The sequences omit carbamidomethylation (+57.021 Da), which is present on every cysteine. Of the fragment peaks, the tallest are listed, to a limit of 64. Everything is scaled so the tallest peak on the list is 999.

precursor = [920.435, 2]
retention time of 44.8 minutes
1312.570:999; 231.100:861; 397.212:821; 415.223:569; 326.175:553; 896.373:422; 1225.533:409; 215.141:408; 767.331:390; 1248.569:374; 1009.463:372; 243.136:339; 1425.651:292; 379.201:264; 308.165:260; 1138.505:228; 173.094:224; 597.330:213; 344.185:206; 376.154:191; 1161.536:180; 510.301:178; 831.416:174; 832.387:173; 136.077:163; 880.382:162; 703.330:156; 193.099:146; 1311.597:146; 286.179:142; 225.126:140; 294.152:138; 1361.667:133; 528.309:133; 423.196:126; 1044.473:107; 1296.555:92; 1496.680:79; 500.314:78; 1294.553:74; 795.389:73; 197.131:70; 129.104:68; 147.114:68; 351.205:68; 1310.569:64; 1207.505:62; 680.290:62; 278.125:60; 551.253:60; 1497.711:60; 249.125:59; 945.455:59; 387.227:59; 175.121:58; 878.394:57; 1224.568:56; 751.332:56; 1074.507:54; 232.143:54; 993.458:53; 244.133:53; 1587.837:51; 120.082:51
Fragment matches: 1312.570 (y11) | 397.212 (b4-H2O) | 415.223 (b4) | 326.175 (b3-H2O) | 896.373 (y7) | 1225.533 (y10) | 215.141 (a2) | 767.331 (y6) | 1248.569 (y11-CH4SO) | 1009.463 (y8) | 243.136 (b2) | 1425.651 (y12) | 1138.505 (y9) | 173.094 (int. TA) | 597.330 (b6-H2O) | 344.185 (b3) | 1161.536 (y10-CH4SO) | 510.301 (b5-H2O) | 831.416 (b8) | 703.330 (y6-CH4SO) | 286.179 (int. ITA) | 225.126 (b2-H2O) | 294.152 (y2) | 528.309 (b5) | 423.196 (y3) | 1496.680 (y13) | 500.314 (a5) | 1294.553 (y11-H2O) | 129.104 (y1-H2O) | 147.114 (y1) | 680.290 (y5) | 551.253 (y4) | 945.455 (y8-CH4SO) | 387.227 (a4) | 1074.507 (y9-CH4SO)
Call: EITALSSEIESEQEM(+15.99)K
Reliability: secure
Not ruled out: none
Theoretical neutral mass: 1838.8455 Da; Explained intensity: 70%; Bonds covered: 14 of 15; Order not fixed by the main ion series: E1-I2

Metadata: The analysed material came from Homo sapiens. Proteins were digested with trypsin. The spectra were recorded with HCD fragmentation.